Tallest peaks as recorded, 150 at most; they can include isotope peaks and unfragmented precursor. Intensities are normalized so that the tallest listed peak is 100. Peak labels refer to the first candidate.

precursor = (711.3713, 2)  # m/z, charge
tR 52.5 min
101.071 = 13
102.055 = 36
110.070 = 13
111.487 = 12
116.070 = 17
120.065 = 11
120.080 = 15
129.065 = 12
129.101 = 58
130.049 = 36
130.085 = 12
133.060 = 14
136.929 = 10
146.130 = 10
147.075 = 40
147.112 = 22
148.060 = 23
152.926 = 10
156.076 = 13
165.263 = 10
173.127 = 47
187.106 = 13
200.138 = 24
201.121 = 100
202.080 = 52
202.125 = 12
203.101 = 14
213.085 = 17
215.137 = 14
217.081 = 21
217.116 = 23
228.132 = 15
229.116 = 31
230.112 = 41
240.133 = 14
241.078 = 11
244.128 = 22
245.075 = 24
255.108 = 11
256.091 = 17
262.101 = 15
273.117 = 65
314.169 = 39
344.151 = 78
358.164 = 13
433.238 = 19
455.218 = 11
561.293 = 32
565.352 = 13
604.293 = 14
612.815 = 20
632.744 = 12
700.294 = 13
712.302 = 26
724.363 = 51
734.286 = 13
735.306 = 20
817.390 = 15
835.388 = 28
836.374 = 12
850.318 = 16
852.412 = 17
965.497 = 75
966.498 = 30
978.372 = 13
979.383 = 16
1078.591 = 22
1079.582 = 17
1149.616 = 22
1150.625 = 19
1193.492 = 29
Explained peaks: 147.112 = y_1 +K | 433.238 = y_4 +GTQ | 561.293 = y_6 +GA | 724.363 = y_7 +Y | 852.412 = y_8 +Q | 965.497 = y_9 +L | 1078.591 = y_10 +I | 1149.616 = y_11 +A | 202.080 = b_2 +NS | 273.117 = b_3 +A | 344.151 = b_4 +A | 129.101 = y_1-18 | 130.085 = y_1-17 | 835.388 = y_8-17 | 255.108 = b_3-18 | 256.091 = b_3-17 | 230.112 = int(SAA) | 101.071 = immonium Q | 966.498 = y_9 isotope | 1150.625 = y_11 isotope
First choice: NSAAILQYGAGTQK [0.99]
Monoisotopic mass: 1420.7310 Da
Mass error: -2.1 ppm
Share of listed intensity explained: 40%
Bonds covered: 9 of 13
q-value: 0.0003
Protein: Toxic anion resistance protein (GXM18_20860, A0ABX6JC48)
Observed mass: 1420.728 Da

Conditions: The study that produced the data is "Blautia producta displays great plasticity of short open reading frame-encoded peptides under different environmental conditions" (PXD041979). Organism of origin: Blautia producta ATCC 27340 = DSM 2950. Conditions of this sample: strain: DSM 2950; genome: CP039126; material: cells; time: exponential phase; medium: YCFA; extract: low-molecular-weight fraction, basic depletion (ACN/TEAB). The peptides result from digestion with trypsin. Method used for fragmentation: HCD.